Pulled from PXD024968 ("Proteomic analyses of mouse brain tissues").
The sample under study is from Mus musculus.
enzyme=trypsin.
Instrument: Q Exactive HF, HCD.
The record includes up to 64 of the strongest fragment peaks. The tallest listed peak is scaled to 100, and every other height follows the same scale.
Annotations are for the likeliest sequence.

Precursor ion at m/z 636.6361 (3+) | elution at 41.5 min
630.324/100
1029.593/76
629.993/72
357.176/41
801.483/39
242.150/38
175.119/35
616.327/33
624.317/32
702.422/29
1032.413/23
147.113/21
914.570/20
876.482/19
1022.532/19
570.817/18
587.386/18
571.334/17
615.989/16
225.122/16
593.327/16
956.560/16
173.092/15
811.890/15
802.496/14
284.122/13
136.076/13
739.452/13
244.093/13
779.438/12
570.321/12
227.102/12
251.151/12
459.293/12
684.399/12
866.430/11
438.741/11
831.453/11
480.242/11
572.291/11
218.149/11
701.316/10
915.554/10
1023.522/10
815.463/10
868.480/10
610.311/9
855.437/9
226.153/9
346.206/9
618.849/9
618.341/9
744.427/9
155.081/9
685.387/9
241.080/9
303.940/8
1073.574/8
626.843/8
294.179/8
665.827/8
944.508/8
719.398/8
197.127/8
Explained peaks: [(147.113, "y1"), (294.179, "y2"), (480.242, "y4"), (593.327, "y5"), (876.482, "y8"), (438.741, "y8(2+)"), (701.316, "b6"), (1032.413, "b9")]
Top candidate: GRTQEETDDPSVIGEFK
Probability correct: 0.90
PTMs: none; Elemental formula: C80H126N22O32; Calculated mass: 1906.8908 Da; Mass error: -2.3 ppm; Bond coverage: 6 of 16; Protein: Dysferlin (Dysf, Q9ESD7); Location: 1540-1556; Species: Mus musculus; Precursor neutral mass: 1906.886 Da; Residues whose order the peaks leave open: G1-E6, T7-D9, P10-V12, G14-E15
Another precursor seems to contribute: LQDLVDKLQAK/2 at m/z 635.87, with y2 218.149, b2 242.150, y3 346.206, b3 357.176, y4 459.293, y5 587.386, y7 801.483, y9 1029.593